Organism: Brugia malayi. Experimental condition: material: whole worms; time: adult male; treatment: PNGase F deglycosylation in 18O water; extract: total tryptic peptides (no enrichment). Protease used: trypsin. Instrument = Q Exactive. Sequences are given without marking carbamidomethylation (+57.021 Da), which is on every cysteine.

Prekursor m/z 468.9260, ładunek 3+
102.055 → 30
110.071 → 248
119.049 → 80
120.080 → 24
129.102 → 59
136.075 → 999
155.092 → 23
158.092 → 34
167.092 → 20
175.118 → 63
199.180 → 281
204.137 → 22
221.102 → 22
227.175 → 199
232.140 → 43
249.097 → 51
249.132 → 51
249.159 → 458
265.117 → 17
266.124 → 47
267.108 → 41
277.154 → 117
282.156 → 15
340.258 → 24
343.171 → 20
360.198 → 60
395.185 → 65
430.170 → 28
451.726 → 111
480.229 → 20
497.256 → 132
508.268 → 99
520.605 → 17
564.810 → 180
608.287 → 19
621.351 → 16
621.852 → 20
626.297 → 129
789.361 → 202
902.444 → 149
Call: YIILLYEHQGR
Chance of being right: 0.99
Competing matches: none in contention
Mods: none; Monoisotopic mass: 1403.7561 Da; Mass error: +0.0 ppm; Matched intensity: 93%; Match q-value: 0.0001; Source protein: Bm7021 (Bm7021, A0A0K0JQL3); Residues: 122-132; Organism: Brugia malayi; Neutral mass: 1403.756 Da; Residues the ladder does not order: none
Peak identities: y1 +R at 175.118, y2 +G at 232.140, y3 +Q at 360.198, y4 +H at 497.256, y4++ at 249.132, y5 +E at 626.297, y6 +Y at 789.361, y6++ at 395.185, y7 +L at 902.444, y7++ at 451.726, y8++ +L at 508.268, y9++ +I at 564.810, y10++ +I at 621.351, b2 +YI at 277.154, y1-NH3 at 158.092, y3-NH3 at 343.171, y4-NH3 at 480.229, y5-H2O at 608.287, a2 at 249.159, II-CO internal at 199.180, II internal at 227.175, EH-H2O internal at 249.097, HQ internal at 266.124, EH internal at 267.108, IIL internal at 340.258, YEH internal at 430.170, imm(E) at 102.055, imm(H) at 110.071, imm(Y) at 136.075, y10++ isotope at 621.852